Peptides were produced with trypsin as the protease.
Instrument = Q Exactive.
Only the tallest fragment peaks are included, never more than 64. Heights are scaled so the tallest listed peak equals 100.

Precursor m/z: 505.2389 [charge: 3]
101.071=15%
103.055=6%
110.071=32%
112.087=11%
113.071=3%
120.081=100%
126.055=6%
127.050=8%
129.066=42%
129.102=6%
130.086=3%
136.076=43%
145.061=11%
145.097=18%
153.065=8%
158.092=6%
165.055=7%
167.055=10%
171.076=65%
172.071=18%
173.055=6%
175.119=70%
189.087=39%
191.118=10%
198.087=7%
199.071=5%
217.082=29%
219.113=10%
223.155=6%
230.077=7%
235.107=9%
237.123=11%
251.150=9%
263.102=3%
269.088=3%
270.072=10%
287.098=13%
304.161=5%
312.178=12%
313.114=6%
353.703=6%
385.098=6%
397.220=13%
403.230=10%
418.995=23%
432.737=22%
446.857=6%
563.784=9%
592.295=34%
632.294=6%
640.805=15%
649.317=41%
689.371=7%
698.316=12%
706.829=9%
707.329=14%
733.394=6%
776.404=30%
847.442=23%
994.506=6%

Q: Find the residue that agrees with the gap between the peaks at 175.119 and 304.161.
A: Observed difference: 129.042. Matching residue: glutamate (E). Residue mass: 129.043.

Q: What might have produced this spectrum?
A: TDNGDFASFRVER
Probability: 99%

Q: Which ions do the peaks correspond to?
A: 175.119 -> y1; 304.161 -> y2; 403.230 -> y3; 353.703 -> y5^2+; 397.220 -> y6^2+; 432.737 -> y7^2+; 563.784 -> y9^2+; 592.295 -> y10^2+; 649.317 -> y11^2+; 706.829 -> y12^2+; 217.082 -> b2; 158.092 -> y1-NH3; 689.371 -> y5-NH3; 776.404 -> y6-NH3; 847.442 -> y7-NH3; 994.506 -> y8-NH3; 640.805 -> y11-NH3^2+; 698.316 -> y12-NH3^2+; 199.071 -> b2-H2O; 313.114 -> b3-H2O; 189.087 -> a2; 145.061 -> internal GD-CO; 172.071 -> internal NG; 173.055 -> internal GD; 191.118 -> internal FA-CO; 219.113 -> internal FA; 230.077 -> internal DN; 235.107 -> internal SF; 263.102 -> internal DF; 287.098 -> internal DNG; 112.087 -> immonium R-NH3; 120.081 -> immonium F; 707.329 -> y12^2+ M+1

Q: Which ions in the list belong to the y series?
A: y1, y2, y3, y5, y6, y7, y9, y10, y11 and y12.

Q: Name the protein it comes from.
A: Histidine-rich glycoprotein (Hrg, Q9ESB3), residues 165 to 177.

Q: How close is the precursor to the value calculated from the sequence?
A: Theoretical m/z 505.2392; mass error -0.6 ppm.